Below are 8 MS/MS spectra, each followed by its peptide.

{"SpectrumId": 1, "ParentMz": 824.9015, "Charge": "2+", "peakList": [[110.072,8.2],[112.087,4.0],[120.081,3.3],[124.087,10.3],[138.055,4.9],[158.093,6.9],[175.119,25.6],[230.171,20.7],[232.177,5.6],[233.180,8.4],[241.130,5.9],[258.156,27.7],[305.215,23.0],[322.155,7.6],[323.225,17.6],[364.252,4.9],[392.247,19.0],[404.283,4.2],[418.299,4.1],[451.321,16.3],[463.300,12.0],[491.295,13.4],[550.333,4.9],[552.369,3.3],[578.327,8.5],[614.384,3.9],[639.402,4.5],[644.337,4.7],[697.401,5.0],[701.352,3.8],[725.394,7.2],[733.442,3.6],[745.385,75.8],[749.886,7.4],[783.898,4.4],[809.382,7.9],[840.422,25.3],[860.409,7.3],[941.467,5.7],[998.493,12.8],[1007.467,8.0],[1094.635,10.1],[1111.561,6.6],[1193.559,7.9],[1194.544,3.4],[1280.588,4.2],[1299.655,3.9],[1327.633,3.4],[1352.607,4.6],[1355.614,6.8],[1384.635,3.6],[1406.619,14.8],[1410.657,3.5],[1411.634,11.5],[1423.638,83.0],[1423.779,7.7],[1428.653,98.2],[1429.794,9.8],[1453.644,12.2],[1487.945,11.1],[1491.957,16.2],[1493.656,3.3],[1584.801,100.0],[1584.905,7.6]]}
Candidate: [TMTpro]-SWFDTGLSEM[Oxidation]R
Confidence: confident
Competing matches: n/a
Monoisotopic mass: 1647.7887 Da; Taxon: Homo sapiens; Specificity: one end was not made by the enzyme
Matched peaks: y(7)-CH4SO (745.385), y(2)-CH4SO (258.156), y(1) (175.119), b(4) (840.422), cleaved tag (305.215), b(1) (392.247), b(6) (998.493), b(2) (578.327), y(10)-CH4SO (1193.559), y(7) (809.382), y(2) (322.155), y(8)-CH4SO (860.409), b(3) (725.394), y(1)-NH3 (158.093), b(5) (941.467), a(3) (697.401), a(2) (550.333), a(1) (364.252), y(6)-CH4SO (644.337), immonium R-NH3 (112.087), immonium F (120.081)

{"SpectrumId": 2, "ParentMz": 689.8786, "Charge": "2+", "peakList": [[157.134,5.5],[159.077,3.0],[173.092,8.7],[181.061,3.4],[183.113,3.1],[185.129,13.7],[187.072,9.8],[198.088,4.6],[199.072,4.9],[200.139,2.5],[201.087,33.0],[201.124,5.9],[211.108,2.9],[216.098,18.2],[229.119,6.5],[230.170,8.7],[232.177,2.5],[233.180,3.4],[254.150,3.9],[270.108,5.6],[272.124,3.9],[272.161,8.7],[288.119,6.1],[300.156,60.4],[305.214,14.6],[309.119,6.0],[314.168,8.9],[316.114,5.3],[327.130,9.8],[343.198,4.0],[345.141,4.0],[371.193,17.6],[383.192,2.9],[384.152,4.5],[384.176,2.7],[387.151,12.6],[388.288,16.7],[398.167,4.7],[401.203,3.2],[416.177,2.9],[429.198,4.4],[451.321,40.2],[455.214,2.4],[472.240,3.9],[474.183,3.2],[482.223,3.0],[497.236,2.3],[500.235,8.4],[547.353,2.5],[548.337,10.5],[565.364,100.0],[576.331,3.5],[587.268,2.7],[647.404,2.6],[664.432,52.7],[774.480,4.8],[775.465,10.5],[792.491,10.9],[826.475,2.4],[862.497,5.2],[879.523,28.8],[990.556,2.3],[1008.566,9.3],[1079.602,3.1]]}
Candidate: ADIAESQVNK[TMTpro]
Confidence: confident
Competing matches: n/a
Monoisotopic mass: 1377.7424 Da
Matched peaks: y(2) (565.364), b(3) (300.156), y(3) (664.432), y(1) (451.321), int. AE (201.087), y(5) (879.523), int. SQ (216.098), b(4) (371.193), cleaved tag (305.214), int. IA (185.129), y(4) (792.491), y(4)-NH3 (775.465), y(2)-NH3 (548.337), int. ESQ-H2O (327.130), b(2) (187.072), y(6) (1008.566), int. AE-CO (173.092), a(3) (272.161), b(5) (500.235), int. DI (229.119), int. AES (288.119), int. DI-CO (201.124), int. AES-H2O (270.108), int. IA-CO (157.134), y(5)-NH3 (862.497), y(4)-H2O (774.480), int. SQ-H2O (198.088), int. DIAE (429.198), a(4) (343.198), int. ESQ (345.141), a(5) (472.240), int. IAES (401.203), y(7) (1079.602), a(2) (159.077), b(5)-H2O (482.223), int. AESQ (416.177), b(6) (587.268), y(3)-NH3 (647.404), y(2)-H2O (547.353), y(6)-H2O (990.556)

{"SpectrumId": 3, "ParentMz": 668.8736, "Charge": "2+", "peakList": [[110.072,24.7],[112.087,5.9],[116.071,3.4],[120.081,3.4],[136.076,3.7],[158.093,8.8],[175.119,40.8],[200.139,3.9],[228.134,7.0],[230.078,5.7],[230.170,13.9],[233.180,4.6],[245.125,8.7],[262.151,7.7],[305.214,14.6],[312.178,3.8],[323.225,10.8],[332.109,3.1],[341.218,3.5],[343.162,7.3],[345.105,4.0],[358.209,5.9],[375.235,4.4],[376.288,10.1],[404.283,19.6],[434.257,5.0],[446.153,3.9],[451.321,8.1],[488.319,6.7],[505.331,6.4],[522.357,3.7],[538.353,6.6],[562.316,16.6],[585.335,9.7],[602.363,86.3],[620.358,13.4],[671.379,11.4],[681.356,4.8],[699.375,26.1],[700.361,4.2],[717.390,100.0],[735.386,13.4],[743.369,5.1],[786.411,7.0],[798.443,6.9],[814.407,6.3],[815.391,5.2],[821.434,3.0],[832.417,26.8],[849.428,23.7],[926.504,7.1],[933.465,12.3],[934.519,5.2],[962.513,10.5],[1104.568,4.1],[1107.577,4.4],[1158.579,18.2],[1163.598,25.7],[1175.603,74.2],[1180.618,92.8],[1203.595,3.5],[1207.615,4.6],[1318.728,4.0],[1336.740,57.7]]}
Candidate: [TMTpro]-VTN[Deamidated]DNLLSR
Confidence: confident
Competing matches: n/a
Monoisotopic mass: 1335.7319 Da; Taxon: Homo sapiens
Matched peaks: y(6) (717.390), y(5) (602.363), prec (1336.740), y(1) (175.119), y(7) (832.417), y(6)-H2O (699.375), b(5) (849.428), b(1) (404.283), cleaved tag (305.214), b(4) (735.386), b(3) (620.358), y(8) (933.465), b(6) (962.513), a(1) (376.288), y(5)-NH3 (585.335), y(1)-NH3 (158.093), y(2)-NH3 (245.125), y(2) (262.151), int. DNL (343.162), int. NL (228.134), y(4) (488.319), b(2) (505.331), y(7)-H2O (814.407), y(3)-NH3 (358.209), immonium R-NH3 (112.087), int. DN (230.078), a(6) (934.519), y(7)-NH3 (815.391), y(3) (375.235), y(6)-NH3 (700.361), int. N[Deamidated]DN (345.105), int. TN[Deamidated]DN (446.153), int. NL-CO (200.139), int. NLL (341.218), int. TN[Deamidated]D (332.109), a(5) (821.434)

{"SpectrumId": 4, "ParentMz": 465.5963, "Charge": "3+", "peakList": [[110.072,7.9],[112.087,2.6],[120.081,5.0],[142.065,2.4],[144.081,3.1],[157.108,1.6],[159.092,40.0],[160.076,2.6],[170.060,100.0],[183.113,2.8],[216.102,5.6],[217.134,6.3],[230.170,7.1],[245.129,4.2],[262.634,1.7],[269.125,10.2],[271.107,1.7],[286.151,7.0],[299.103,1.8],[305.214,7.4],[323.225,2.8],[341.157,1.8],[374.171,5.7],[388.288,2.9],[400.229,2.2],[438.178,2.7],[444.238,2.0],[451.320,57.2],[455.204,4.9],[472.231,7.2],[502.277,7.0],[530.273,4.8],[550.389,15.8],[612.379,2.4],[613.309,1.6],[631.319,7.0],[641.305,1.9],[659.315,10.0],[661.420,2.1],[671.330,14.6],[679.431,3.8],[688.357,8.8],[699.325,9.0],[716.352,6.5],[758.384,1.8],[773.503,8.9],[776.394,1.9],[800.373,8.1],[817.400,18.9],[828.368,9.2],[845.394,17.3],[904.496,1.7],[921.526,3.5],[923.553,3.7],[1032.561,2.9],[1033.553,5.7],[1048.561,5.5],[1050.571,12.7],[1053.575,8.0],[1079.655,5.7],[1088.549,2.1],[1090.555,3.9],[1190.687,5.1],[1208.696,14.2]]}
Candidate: WERPFEVK[TMTpro]
Confidence: confident
Competing matches: n/a
Monoisotopic mass: 1393.7679 Da; Taxon: Homo sapiens
Matched peaks: y(1) (451.320), immonium W (159.092), a(6) (817.400), b(6) (845.394), y(2) (550.389), y(7) (1208.696), b(6)-NH3 (828.368), b(5)-NH3 (699.325), a(5) (688.357), cleaved tag (305.214), b(3) (472.231), b(5) (716.352), int. PFE (374.171), y(6) (1079.655), y(7)-H2O (1190.687), immonium F (120.081), b(3)-NH3 (455.204), int. ERPF (530.273), y(3) (679.431), y(5) (923.553), immonium R-NH3 (112.087), y(3)-H2O (661.420), a(3) (444.238)

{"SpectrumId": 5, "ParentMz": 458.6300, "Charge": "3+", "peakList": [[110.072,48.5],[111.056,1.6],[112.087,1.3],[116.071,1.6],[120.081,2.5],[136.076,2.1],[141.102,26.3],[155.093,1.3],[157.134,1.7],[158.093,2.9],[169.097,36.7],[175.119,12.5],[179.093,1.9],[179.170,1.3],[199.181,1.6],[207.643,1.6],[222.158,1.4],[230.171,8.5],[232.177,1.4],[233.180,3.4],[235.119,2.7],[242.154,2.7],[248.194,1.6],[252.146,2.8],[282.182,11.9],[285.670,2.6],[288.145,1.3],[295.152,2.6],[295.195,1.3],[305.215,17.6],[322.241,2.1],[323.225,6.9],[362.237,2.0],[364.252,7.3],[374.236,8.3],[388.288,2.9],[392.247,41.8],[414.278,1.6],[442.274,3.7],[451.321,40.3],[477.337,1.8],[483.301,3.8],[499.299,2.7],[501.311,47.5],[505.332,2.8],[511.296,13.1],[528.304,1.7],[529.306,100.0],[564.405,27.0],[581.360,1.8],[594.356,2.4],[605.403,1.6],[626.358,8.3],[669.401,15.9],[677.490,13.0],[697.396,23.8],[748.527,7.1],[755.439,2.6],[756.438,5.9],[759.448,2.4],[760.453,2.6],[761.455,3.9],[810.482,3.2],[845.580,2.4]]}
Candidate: [TMTpro]-SHPALLK[TMTpro]
Confidence: confident
Competing matches: n/a
Monoisotopic mass: 1372.8688 Da; Taxon: Homo sapiens; Specificity: one end was not made by the enzyme
Matched peaks: b(2) (529.306), immonium H (110.072), a(2) (501.311), b(1) (392.247), y(1) (451.321), int. PA (169.097), y(2) (564.405), int. PA-CO (141.102), b(4) (697.396), cleaved tag (305.215), a(4) (669.401), b(2)-H2O (511.296), y(3) (677.490), int. PAL (282.182), b(3) (626.358), a(1) (364.252), y(4) (748.527), b(5) (810.482), int. HP (235.119), y(5) (845.580)

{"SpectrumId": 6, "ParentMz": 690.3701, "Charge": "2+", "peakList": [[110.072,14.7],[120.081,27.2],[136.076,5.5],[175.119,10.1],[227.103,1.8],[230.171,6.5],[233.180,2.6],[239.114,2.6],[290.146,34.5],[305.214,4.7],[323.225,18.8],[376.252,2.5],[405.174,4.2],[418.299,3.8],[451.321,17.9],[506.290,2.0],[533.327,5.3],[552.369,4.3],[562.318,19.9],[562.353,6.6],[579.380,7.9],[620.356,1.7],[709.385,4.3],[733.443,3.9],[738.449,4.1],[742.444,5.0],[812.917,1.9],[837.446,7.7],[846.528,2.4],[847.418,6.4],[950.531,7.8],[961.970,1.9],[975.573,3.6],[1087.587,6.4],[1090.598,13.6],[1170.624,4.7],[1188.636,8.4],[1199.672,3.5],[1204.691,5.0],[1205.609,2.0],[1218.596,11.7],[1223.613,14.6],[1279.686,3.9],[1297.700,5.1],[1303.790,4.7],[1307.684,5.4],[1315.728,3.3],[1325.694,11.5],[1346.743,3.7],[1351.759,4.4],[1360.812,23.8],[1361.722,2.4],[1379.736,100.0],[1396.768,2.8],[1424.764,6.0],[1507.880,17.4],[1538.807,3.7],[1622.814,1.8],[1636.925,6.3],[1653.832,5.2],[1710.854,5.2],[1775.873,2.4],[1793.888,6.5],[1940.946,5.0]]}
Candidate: [TMTpro]-IDSLLEN[Deamidated]DR
Confidence: confident
Competing matches: n/a
Monoisotopic mass: 1378.7265 Da; Taxon: Homo sapiens
Matched peaks: prec (1379.736), y(2) (290.146), b(7) (1090.598), y(1) (175.119), y(7) (847.418), b(2) (533.327), cleaved tag (305.214), y(3) (405.174), b(4) (733.443), b(1) (418.299), b(6) (975.573), b(5) (846.528), b(3) (620.356)

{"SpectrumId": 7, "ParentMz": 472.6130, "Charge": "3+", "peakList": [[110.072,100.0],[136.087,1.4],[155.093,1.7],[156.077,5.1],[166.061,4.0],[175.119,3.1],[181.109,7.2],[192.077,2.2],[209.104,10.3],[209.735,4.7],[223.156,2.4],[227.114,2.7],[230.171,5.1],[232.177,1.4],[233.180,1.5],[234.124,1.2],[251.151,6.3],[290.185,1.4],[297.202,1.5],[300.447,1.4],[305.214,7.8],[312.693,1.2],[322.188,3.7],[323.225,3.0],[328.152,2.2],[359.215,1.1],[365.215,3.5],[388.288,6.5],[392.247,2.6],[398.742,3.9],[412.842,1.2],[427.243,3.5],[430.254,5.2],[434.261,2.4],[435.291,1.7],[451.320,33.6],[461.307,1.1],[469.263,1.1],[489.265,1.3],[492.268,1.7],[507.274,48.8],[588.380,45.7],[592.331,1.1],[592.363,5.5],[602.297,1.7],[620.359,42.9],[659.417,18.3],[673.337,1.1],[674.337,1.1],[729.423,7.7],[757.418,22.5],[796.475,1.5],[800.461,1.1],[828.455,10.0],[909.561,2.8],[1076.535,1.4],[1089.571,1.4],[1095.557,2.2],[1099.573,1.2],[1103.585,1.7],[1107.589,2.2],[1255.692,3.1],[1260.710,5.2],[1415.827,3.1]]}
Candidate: [TMTpro]-SDLHAHK[TMTpro]
Confidence: confident
Competing matches: n/a
Monoisotopic mass: 1414.8178 Da; Specificity: one end was not made by the enzyme
Matched peaks: immonium H (110.072), b(2) (507.274), y(2) (588.380), b(3) (620.359), y(1) (451.320), b(4) (757.418), y(3) (659.417), int. HA (209.104), b(5) (828.455), cleaved tag (305.214), a(4) (729.423), int. HA-CO (181.109), int. LH (251.151), a(3) (592.363), y(4)++ (398.742), int. LHA (322.188), prec (1415.827), y(5) (909.561), b(1) (392.247), int. LH-CO (223.156), y(4) (796.475), b(2)-H2O (489.265), a(5) (800.461)

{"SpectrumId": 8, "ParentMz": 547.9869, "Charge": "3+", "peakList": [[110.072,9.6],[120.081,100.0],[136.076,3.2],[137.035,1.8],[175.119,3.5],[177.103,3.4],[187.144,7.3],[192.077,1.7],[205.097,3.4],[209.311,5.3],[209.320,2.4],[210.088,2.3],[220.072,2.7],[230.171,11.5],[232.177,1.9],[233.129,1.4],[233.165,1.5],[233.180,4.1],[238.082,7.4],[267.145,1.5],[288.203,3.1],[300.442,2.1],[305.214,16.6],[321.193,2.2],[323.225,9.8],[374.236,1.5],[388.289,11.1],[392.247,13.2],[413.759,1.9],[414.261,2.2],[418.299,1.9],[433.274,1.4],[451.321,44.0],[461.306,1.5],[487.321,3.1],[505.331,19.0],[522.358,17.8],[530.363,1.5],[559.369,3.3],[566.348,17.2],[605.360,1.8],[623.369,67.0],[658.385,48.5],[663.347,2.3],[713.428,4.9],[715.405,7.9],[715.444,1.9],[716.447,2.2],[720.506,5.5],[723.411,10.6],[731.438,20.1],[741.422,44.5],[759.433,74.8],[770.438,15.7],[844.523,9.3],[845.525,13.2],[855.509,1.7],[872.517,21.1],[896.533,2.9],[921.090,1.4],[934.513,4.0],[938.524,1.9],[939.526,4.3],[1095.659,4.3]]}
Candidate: [TMTpro]-SLH[Oxidation]TLFGDK[TMTpro]
Confidence: fairly confident
Competing matches: n/a
Monoisotopic mass: 1640.9383 Da; Taxon: Homo sapiens
Matched peaks: immonium F (120.081), b(4) (759.433), y(3) (623.369), b(3) (658.385), b(4)-H2O (741.422), y(1) (451.321), b(5) (872.517), a(4) (731.438), b(2) (505.331), y(2) (566.348), cleaved tag (305.214), y(4) (770.438), b(1) (392.247), immonium H (110.072), a(5) (844.523), int. FG (205.097), int. FG-CO (177.103), b(2)-H2O (487.321), y(3)-H2O (605.360), int. LH[Oxidation] (267.145)

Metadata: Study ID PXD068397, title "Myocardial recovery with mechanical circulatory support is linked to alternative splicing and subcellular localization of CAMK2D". Source species: Homo sapiens. Enzyme: trypsin. The peptides were measured on Q Exactive HF-X. Fragment m/z values are singly charged equivalents where a charge could be assigned, and as recorded otherwise.